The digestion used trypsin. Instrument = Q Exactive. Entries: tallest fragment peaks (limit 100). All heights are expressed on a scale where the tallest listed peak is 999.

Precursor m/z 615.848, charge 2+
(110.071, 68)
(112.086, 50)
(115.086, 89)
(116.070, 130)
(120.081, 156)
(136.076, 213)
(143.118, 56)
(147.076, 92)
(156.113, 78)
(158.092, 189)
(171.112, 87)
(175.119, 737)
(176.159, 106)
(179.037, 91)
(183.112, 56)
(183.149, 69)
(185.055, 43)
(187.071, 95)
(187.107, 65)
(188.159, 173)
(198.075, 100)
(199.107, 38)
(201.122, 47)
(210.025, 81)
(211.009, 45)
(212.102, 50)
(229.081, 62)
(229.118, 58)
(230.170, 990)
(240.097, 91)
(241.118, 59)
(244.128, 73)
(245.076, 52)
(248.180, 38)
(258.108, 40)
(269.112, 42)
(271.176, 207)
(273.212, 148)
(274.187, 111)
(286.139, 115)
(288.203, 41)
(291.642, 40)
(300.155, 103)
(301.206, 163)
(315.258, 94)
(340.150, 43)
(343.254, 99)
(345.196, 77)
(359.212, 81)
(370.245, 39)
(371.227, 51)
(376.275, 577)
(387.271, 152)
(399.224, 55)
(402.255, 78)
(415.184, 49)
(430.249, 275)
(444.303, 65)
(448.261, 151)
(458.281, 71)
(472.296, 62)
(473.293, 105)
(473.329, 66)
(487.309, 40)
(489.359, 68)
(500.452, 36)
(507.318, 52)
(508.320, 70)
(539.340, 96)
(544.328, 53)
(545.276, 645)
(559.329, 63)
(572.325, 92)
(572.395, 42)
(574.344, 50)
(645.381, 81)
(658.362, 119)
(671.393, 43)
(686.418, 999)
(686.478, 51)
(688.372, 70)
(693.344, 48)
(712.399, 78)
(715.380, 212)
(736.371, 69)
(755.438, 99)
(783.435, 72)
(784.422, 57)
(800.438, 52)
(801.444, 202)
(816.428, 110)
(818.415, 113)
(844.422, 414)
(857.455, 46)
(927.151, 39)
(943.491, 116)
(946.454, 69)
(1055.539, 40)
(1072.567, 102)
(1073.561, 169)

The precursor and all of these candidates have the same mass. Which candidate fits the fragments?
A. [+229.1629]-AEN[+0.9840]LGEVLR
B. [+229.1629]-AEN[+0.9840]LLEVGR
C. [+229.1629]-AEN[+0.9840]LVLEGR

A fits best. Matches among the b and y ions: 12 for A, 7 for B and 7 for C.

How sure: 99%
Matched peaks: {"112.086": "imm. R-NH3", "158.092": "y(1)-NH3", "175.119": "y(1)", "230.170": "tag ion", "271.176": "y(2)-NH3", "273.212": "a(1)", "286.139": "int N[+0.9840]LG", "288.203": "y(2)", "300.155": "int LGE", "301.206": "b(1)", "370.245": "y(3)-NH3", "387.271": "y(3)", "399.224": "int LGEV", "402.255": "a(2)", "415.184": "int EN[+0.9840]LG", "430.249": "b(2)", "545.276": "b(3)", "658.362": "b(4)", "686.418": "y(6)", "715.380": "b(5)", "783.435": "y(7)-H2O", "784.422": "y(7)-NH3", "801.444": "y(7)", "816.428": "a(6)", "844.422": "b(6)", "943.491": "b(7)"}